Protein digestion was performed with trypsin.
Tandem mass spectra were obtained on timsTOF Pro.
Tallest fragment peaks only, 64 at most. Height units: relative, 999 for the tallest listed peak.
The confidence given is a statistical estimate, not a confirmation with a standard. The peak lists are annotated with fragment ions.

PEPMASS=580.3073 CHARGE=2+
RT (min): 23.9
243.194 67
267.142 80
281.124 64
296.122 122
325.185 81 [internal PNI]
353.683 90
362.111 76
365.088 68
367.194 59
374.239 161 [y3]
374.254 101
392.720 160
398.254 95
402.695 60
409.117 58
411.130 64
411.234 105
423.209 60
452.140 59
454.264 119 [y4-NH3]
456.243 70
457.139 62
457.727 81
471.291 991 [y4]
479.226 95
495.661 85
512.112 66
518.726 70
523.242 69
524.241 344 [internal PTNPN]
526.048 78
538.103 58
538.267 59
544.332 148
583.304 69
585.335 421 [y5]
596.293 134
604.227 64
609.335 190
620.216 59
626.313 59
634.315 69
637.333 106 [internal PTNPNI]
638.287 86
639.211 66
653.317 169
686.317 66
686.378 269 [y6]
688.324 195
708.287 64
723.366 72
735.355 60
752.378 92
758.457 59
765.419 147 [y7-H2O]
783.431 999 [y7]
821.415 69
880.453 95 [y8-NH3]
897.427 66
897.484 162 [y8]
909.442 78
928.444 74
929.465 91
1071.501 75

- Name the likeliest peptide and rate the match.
  VYNPTNPNIK
Assignment confidence: 0.99